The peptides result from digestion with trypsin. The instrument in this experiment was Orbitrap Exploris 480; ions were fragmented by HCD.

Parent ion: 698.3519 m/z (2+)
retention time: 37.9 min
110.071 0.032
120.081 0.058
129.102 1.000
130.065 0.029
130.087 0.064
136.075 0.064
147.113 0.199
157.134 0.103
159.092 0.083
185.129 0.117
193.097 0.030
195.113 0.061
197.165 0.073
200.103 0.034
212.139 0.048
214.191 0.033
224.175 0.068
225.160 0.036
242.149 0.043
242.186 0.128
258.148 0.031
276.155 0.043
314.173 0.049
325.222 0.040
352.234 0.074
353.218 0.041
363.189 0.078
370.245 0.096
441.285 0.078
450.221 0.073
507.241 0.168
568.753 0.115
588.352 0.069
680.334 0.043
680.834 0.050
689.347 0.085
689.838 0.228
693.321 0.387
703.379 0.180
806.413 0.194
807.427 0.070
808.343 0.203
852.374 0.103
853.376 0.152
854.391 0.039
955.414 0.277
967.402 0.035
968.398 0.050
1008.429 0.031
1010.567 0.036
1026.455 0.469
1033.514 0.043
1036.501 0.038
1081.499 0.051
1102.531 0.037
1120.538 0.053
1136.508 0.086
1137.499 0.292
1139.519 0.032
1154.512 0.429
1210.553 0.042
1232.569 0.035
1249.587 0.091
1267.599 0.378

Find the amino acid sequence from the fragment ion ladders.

The neutral mass is 1394.689 Da for the 2+ precursor at m/z 698.3519.

y series, read from the C-terminus, starting from water plus a proton (19.018):
y1 147.113: +128.095 = K
y2 276.155: +129.042 = E
y3 363.189: +87.034 = S
y4 450.221: +87.032 = S
y5 507.241: +57.020 = G
y6 693.321: +186.080 = W
y7 808.343: +115.022 = D
y8 955.414: +147.071 = F
y9 1026.455: +71.041 = A
y10 1154.512: +128.057 = Q
y11 1267.599: +113.087 = L/I
Whole peptide (MH+) minus the last y ion: 128.10 = K

b ladder (N-terminus first), start = proton (1.007):
b2 242.186: +241.179 = possibly K + L/I (order not shown)
b3 370.245: +128.059 = Q
b4 441.285: +71.040 = A
b5 588.352: +147.067 = F
b6 703.379: +115.027 = D
b ion 1033.514: +330.135 = a gap, not read here
b ion 1120.538: +87.024 = S
b ion 1249.587: +129.049 = E
Final b -> MH+ less water: 128.10 = K

Result: KLQAFDWGSSEK, 1394.683 Da (calculated). The mass differences alone cannot distinguish L from I.

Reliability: high
Peak identities: 129.102 (y1-H2O), 1026.455 (y9), 1154.512 (y10), 693.321 (y6), 1267.599 (y11), 1137.499 (y10-NH3), 955.414 (y8), 689.838 (p-NH3 2+), 808.343 (y7), 147.113 (y1), 703.379 (b6), 507.241 (y5), 242.186 (b2), 568.753 (y10-H2O 2+), 370.245 (b3), 1249.587 (b11), 1136.508 (y10-H2O), 689.347 (p-H2O 2+), 159.092 (immonium W), 363.189 (y3), 441.285 (b4), 352.234 (b3-H2O), 450.221 (y4), 588.352 (b5), 224.175 (b2-H2O), 130.087 (y1-NH3), 120.081 (immonium F), 1120.538 (b10), 242.149 (LQ internal), 1033.514 (b9), 276.155 (y2), 353.218 (b3-NH3), 1102.531 (b10-H2O), 225.160 (b2-NH3), 1232.569 (b11-NH3), 200.103 (QA internal), 214.191 (a2), 258.148 (y2-H2O)